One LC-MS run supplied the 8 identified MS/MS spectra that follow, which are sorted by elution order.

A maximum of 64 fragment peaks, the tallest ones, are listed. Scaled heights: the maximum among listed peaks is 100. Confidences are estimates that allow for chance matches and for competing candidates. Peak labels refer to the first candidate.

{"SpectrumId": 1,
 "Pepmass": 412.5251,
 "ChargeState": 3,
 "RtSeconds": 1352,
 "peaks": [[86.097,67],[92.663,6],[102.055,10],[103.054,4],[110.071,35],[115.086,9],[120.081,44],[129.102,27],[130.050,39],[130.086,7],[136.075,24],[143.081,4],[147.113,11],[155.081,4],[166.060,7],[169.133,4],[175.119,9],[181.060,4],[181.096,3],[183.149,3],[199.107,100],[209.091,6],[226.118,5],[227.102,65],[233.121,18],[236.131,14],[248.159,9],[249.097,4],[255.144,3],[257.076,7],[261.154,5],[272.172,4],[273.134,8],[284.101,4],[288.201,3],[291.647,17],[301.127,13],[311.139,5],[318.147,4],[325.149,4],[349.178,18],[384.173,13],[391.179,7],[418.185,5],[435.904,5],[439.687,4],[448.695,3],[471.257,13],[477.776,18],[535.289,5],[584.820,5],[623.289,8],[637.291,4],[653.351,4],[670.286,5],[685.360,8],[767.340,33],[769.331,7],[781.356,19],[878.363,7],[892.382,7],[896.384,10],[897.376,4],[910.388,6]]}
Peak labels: 175.119 (y1), 767.340 (y7), 384.173 (y7(2+)), 896.384 (y8), 448.695 (y8(2+)), 439.687 (y8-18(2+)), 102.055 (a1), 86.097 (L/I immonium)
Top hit: ELPEMDATSSR 90%

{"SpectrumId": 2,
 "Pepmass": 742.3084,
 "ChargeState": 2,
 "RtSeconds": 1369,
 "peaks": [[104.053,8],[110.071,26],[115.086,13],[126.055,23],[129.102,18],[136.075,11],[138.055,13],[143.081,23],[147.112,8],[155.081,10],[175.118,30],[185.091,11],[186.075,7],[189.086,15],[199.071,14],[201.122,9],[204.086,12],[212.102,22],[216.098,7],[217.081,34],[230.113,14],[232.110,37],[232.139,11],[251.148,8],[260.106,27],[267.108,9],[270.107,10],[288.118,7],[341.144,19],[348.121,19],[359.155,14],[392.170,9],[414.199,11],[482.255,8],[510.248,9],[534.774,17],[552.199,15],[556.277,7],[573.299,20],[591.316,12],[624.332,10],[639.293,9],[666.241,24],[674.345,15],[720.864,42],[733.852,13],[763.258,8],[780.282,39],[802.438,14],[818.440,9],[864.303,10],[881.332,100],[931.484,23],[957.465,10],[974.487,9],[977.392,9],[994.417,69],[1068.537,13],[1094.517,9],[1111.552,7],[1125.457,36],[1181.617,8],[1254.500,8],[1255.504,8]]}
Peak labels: 175.118 (y1), 232.139 (y2), 392.170 (y3), 552.199 (y4), 666.241 (y5), 780.282 (y6), 881.332 (y7), 994.417 (y8), 1125.457 (y9), 1254.500 (y10), 143.081 (b2), 230.113 (b3), 359.155 (b4), 763.258 (y6-17), 864.303 (y7-17), 977.392 (y8-17), 212.102 (b3-18), 341.144 (b4-18), 115.086 (a2), 189.086 (internal SE-28), 199.071 (internal SE-18), 216.098 (internal TN), 217.081 (internal SE), 270.107 (internal ASE-18), 288.118 (internal ASE), 348.121 (internal SEM), 104.053 (M immonium), 1255.504 (y10 isotope)
Top hit: AASEMLTNNC(cam)C(cam)GR 99%

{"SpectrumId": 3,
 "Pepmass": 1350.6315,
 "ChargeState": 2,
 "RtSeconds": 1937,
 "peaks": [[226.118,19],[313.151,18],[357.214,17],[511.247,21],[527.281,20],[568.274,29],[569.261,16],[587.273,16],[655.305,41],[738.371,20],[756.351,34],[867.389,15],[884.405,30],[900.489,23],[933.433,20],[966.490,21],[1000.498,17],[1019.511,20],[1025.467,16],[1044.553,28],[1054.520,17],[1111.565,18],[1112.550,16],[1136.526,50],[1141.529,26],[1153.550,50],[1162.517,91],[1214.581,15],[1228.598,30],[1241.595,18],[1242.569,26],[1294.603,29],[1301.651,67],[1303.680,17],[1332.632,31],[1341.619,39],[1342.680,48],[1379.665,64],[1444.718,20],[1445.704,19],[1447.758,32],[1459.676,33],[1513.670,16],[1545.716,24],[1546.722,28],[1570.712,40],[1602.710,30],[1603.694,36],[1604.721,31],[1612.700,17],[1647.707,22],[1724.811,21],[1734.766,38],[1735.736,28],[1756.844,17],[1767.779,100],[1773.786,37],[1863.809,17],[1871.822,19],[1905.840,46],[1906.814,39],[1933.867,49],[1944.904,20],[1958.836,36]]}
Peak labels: 511.247 (y5), 568.274 (y6), 655.305 (y7), 756.351 (y8), 884.405 (y9), 1141.529 (y12), 1228.598 (y13), 1459.676 (y16), 1647.707 (y18), 1734.766 (y19), 1871.822 (y20), 1958.836 (y21), 966.490 (b11), 1241.595 (b14), 1944.904 (b22), 867.389 (y9-17), 1341.619 (p-18(2+))
Top hit: LGGAGSISVSHSGMGSSSGSIQTSGGSGYK 90%

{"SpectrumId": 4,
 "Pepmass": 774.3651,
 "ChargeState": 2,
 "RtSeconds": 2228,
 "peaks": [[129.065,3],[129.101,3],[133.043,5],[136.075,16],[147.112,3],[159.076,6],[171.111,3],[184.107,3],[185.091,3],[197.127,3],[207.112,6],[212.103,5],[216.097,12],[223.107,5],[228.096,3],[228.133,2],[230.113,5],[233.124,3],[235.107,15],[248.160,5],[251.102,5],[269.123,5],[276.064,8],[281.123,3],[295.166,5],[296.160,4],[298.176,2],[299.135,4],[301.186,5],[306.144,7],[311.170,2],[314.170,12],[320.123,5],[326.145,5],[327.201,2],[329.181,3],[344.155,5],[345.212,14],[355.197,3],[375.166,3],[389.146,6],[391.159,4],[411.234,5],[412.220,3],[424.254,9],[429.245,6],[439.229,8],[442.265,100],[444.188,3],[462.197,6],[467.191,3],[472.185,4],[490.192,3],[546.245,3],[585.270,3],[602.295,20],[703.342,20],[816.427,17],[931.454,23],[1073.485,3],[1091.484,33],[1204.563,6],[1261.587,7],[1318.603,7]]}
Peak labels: 147.112 (y1), 248.160 (y2), 345.212 (y3), 442.265 (y4), 602.295 (y5), 703.342 (y6), 816.427 (y7), 931.454 (y8), 1091.484 (y9), 546.245 (y9(2+)), 1204.563 (y10), 1261.587 (y11), 1318.603 (y12), 129.065 (b2), 230.113 (b3), 344.155 (b5), 129.101 (y1-18), 327.201 (y3-18), 424.254 (y4-18), 585.270 (y5-17), 212.103 (b3-18), 269.123 (b4-18), 326.145 (b5-18), 439.229 (b6-18), 159.076 (internal TG), 171.111 (internal GL), 216.097 (internal TGG), 228.133 (internal GGL), 276.064 (internal C(cam)D), 296.160 (internal PPT), 329.181 (internal TGGL), 375.166 (internal LTC(cam)), 389.146 (internal LC(cam)D), 490.192 (internal C(cam)DLT), 133.043 (C(cam) immonium)
Top hit: GATGGLC(cam)DLTC(cam)PPTK 99%

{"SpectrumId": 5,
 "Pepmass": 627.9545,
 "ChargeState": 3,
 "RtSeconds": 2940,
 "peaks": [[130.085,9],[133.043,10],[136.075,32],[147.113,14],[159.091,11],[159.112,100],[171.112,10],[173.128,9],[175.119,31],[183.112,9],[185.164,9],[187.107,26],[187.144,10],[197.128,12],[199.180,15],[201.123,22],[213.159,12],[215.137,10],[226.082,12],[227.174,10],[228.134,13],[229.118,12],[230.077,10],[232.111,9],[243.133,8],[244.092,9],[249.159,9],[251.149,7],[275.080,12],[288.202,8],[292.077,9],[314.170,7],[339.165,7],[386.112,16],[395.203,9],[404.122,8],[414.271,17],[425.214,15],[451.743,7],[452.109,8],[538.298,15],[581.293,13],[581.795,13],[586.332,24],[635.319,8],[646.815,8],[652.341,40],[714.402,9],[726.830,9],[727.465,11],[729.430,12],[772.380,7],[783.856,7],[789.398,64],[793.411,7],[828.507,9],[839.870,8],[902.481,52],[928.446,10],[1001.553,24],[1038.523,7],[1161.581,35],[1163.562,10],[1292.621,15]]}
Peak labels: 175.119 (y1), 425.214 (y3), 538.298 (y4), 652.341 (y5), 789.398 (y6), 395.203 (y6(2+)), 902.481 (y7), 451.743 (y7(2+)), 1001.553 (y8), 1161.581 (y9), 581.293 (y9(2+)), 1292.621 (y10), 646.815 (y10(2+)), 726.830 (y11(2+)), 783.856 (y12(2+)), 187.107 (b2), 635.319 (y5-17), 159.112 (a2), 173.128 (internal LS-28), 183.112 (internal LS-18), 185.164 (internal VL-28), 201.123 (internal LS), 213.159 (internal VL), 226.082 (internal EN-18), 228.134 (internal NL), 229.118 (internal VE), 244.092 (internal EN), 251.149 (internal LH), 275.080 (internal NC(cam)), 292.077 (internal C(cam)M), 386.112 (internal ENC(cam)-18), 404.122 (internal ENC(cam)), 452.109 (internal C(cam)MC(cam)), 133.043 (C(cam) immonium), 136.075 (Y immonium), 581.795 (y9(2+) isotope)
Top hit: SVENC(cam)MC(cam)VLHNLSYR 99%

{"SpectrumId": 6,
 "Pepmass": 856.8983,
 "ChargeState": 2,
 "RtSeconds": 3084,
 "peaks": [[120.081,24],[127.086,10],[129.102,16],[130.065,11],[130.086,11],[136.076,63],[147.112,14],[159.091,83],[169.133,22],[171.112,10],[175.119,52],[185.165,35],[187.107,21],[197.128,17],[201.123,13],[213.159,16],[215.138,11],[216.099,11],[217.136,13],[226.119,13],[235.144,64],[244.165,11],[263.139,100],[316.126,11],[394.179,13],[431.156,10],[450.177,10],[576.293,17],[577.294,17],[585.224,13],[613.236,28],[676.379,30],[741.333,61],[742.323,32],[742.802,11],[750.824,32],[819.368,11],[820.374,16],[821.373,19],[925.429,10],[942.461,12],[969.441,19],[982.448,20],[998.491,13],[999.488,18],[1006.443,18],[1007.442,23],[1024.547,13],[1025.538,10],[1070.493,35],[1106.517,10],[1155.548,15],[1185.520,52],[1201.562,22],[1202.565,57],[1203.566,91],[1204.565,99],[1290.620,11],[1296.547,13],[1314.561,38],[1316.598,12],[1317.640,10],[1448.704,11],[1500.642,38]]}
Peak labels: 175.119 (y1), 450.177 (y3), 613.236 (y4), 741.333 (y5), 969.441 (y7), 1070.493 (y8), 1185.520 (y9), 1314.561 (y10), 1500.642 (y11), 750.824 (y11(2+)), 213.159 (b2), 1296.547 (y10-18), 185.165 (a2), 431.156 (internal WED), 136.076 (Y immonium), 159.091 (W immonium)
Top hit: LVWEDTLDKYC(cam)DR 99%

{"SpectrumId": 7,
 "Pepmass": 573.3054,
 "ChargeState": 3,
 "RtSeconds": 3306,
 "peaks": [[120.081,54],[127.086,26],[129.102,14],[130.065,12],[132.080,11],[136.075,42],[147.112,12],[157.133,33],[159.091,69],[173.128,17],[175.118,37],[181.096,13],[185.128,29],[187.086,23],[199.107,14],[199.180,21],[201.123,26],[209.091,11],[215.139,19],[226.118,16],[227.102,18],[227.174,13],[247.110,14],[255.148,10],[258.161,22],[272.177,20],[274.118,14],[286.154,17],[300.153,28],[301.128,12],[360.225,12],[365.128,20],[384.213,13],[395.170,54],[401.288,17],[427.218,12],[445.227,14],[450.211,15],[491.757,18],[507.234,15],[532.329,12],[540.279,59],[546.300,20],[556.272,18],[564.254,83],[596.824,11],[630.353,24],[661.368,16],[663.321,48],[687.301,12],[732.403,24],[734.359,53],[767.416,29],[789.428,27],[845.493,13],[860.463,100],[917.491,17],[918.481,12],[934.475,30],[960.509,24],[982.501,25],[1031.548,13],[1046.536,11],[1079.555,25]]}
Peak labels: 175.118 (y1), 401.288 (y3), 630.353 (y5), 767.416 (y6), 384.213 (y6(2+)), 982.501 (y8), 491.757 (y8(2+)), 1079.555 (y9), 540.279 (y9(2+)), 596.824 (y10(2+)), 227.102 (b2), 209.091 (b2-18), 395.170 (b3-18), 934.475 (b8-17), 199.107 (a2), 450.211 (internal PSQH), 564.254 (internal PSQHN), 159.091 (W immonium)
Top hit: EPWLLPSQHNDIIR 99%

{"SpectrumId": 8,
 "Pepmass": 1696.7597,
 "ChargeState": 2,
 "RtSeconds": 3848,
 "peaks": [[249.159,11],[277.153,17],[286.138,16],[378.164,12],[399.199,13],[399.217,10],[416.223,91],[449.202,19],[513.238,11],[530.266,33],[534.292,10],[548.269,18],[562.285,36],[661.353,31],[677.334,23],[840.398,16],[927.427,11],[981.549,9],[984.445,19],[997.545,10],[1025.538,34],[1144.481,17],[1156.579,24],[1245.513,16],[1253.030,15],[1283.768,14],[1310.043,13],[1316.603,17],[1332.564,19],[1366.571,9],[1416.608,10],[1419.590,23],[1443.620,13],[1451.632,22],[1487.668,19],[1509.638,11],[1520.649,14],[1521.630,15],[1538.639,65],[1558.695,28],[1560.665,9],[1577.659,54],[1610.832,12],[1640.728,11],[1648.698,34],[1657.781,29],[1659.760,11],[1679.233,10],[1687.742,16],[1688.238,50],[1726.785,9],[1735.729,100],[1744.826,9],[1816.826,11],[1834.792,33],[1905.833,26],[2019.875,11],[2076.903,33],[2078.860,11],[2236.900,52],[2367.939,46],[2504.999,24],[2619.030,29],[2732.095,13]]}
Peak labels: 416.223 (y4), 530.266 (y5), 677.334 (y6), 840.398 (y7), 927.427 (y8), 984.445 (y9), 1144.481 (y10), 1245.513 (y11), 1332.564 (y12), 1419.590 (y13), 1520.649 (y14), 1577.659 (y15), 1648.698 (y16), 1735.729 (y17), 1834.792 (y18), 1905.833 (y19), 2019.875 (y20), 2076.903 (y21), 2367.939 (y23), 2504.999 (y24), 1253.030 (y24(2+)), 1310.043 (y25(2+)), 1366.571 (y26(2+)), 1451.632 (y28(2+)), 277.153 (b2), 562.285 (b5), 661.353 (b6), 1025.538 (b9), 1156.579 (b10), 1316.603 (b11), 1487.668 (b13), 1558.695 (b14), 1657.781 (b15), 1744.826 (b16), 399.199 (y4-17), 513.238 (y5-17), 1726.785 (b16-18), 249.159 (a2), 534.292 (a5), 997.545 (a9), 1687.742 (p-18(2+)), 1688.238 (p-17(2+)), 286.138 (internal VDA), 378.164 (internal YVD), 449.202 (internal YVDA)
Top hit: IYVDAVINHMC(cam)GNAVSAGTSSTC(cam)GSYFNPGSR 99%

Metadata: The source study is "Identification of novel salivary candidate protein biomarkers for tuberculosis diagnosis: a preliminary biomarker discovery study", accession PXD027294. This sample is of Homo sapiens origin. Salivary proteins methanol/chloroform precipitated, FASP trypsin digestion, C18 desalting; nanoLC C18 (60 min 6-40% acetonitrile gradient) on Q Exactive Orbitrap, top-10 data-dependent acquisition, positive mode. The sample: material: saliva. The protein sample was treated with trypsin for digestion. Instrument used: Q Exactive. Fragmentation used: HCD.